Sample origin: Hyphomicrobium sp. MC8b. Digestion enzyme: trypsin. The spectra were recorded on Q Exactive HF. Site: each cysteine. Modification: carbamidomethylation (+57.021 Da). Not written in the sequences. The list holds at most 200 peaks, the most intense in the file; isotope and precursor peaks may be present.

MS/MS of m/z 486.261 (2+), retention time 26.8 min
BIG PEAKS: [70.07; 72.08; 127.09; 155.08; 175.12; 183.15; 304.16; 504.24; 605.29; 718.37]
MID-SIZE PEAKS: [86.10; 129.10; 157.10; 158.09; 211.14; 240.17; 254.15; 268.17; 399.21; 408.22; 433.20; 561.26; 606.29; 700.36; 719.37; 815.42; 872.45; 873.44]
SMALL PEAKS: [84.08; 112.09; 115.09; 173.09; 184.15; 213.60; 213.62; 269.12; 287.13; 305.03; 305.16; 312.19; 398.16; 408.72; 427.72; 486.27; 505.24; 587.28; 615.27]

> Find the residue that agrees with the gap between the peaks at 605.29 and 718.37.
Subtraction gives 113.08, which matches the residue mass of leucine or isoleucine (L/I) (113.08).

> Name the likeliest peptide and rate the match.
VGPITAEER
P(correct): 99%

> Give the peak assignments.
70.07,immonium P
605.29,y5
183.15,int PI-CO
72.08,immonium V
718.37,y6
155.08,int GP
304.16,y2
175.12,y1
504.24,y4
127.09,int GP-CO
606.29,y5 M+1
211.14,int PI
872.45,y8
86.10,immonium L/I
129.10,a2
399.21,y7-H2O++
700.36,y6-H2O
815.42,y7
719.37,y6 M+1
157.10,b2
268.17,int GPI
433.20,y3
158.09,y1-NH3
408.22,y7++
254.15,b3
312.19,int PIT
287.13,y2-NH3
173.09,int TA
112.09,immonium R-NH3
305.16,y2 M+1
184.15,int PI-CO M+1
427.72,y8-H2O++
408.72,y7++ M+1
587.28,y5-H2O

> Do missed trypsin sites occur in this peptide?
Count: 0.

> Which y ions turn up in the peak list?
y1, y2, y3, y4, y5, y6, y7 and y8.

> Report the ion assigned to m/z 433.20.
For m/z 433.20, the assignment is y3: the last 3 residues (EER), charge 1+.

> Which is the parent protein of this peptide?
Helicase HerA-like C-terminal domain-containing protein (HYPDE_36353, N0B9M9, Hyphomicrobium denitrificans), residues 491 to 499.